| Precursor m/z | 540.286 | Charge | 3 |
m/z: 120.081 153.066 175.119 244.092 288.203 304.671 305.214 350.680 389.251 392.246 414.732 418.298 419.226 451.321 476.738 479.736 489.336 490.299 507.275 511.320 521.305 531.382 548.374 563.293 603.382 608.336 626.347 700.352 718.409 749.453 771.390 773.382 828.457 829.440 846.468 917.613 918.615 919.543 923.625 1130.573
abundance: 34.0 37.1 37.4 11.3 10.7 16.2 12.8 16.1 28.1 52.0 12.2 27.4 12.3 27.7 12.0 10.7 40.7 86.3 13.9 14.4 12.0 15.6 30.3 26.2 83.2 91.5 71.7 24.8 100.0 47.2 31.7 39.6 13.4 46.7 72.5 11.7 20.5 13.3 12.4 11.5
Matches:
* [+304.2071]-SFSM[+15.9949]QDLTTIR | 0.99
PTMs: a TMTpro tag on the N-terminus and oxidation on M4 | Formula: C63[13C]7H116N16[15N]2O23S | Backbone bonds with an ion: 9 of 10 | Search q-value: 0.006 | From protein: Receptor expression-enhancing protein 1 (Reep1, Q8BGH4) | Protein positions: 150-160 | Taxon: Mus musculus | Stretches of unproven order: F2-S3
Peak annotations: 718.41 y6, 608.34 b3-H2O, 490.30 y4, 603.38 y5, 846.47 y7, 626.35 b3, 392.25 b1, 829.44 y7-NH3, 773.38 b4, 175.12 y1, 120.08 imm. F, 389.25 y3, 511.32 a2, 828.46 y7-H2O, 305.21 tag ion, 414.73 y7-H2O²⁺, 521.31 b2-H2O, 244.09 int(QD), 288.20 y2

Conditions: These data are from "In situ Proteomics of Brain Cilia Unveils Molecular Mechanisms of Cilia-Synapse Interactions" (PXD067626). organism=Mus musculus. Recorded for this sample: extract: streptavidin-enriched biotinylated proteins; fraction: fraction 9. The peptides result from digestion with trypsin. Peptide fragmentation: HCD.